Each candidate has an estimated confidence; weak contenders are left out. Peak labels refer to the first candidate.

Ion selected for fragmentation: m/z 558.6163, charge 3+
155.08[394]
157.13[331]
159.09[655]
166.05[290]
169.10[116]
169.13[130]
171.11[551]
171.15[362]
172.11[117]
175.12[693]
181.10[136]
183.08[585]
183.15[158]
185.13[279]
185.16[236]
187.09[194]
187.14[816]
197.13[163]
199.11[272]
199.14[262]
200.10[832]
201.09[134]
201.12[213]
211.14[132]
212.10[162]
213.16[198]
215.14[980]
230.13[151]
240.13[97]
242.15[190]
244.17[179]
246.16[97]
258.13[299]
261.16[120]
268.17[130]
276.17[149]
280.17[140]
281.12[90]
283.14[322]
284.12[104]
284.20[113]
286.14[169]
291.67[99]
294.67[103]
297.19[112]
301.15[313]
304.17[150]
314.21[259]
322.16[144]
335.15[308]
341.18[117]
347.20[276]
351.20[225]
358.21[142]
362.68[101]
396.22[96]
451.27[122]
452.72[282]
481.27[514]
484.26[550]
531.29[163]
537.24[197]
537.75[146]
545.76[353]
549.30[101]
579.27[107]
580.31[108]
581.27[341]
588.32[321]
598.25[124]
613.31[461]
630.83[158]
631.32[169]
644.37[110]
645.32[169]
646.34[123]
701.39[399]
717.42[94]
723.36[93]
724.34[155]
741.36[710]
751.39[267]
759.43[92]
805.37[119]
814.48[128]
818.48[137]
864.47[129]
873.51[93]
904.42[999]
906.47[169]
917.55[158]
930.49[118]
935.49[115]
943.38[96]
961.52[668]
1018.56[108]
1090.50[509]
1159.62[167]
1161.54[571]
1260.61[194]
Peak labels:
175.12  y1 +R
276.17  y2 +T
347.20  y3 +A
484.26  y4 +H
613.31  y5 +E
741.36  y6 +Q
904.42  y7 +Y
452.72  y7^2
1090.50  y8 +W
545.76  y8^2
1161.54  y9 +A
581.27  y9^2
1260.61  y10 +V
200.10  b2 +AQ
301.15  b3 +T
723.36  y6-H2O
724.34  y6-NH3
362.68  y6-NH3^2
537.24  y8-NH3^2
183.08  b2-NH3
283.14  b3-H2O
284.12  b3-NH3
396.22  b4-H2O
172.11  a2
284.20  LVA internal
314.21  TLV internal
159.09  immonium W
Sequences that fit:
1. AQTLVAWYQEHATR [confident, 99%]
PTMs: none
Monoisotopic mass: 1672.8322 Da
Explained intensity: 40%
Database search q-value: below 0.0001
Source protein: Thiol:disulfide interchange protein, DsbA family (SPO3446, Q5LMW6)
Protein positions: 175-188
Species: Ruegeria pomeroyi
Measured neutral mass: 1672.827 Da
Residues whose order the peaks leave open: A1-Q2

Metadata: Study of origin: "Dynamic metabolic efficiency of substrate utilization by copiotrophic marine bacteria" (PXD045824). Species listed for the study: Alteromonas macleodii and Ruegeria pomeroyi DSS-3. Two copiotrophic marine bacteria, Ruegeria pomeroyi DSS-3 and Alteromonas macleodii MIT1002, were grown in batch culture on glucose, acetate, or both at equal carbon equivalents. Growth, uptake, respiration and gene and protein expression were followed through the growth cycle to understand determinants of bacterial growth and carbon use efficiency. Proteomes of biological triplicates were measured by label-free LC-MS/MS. Conditions of this sample: strain: DSS-3; material: cells; medium: acetate. enzyme=trypsin. Acquired on Orbitrap Fusion.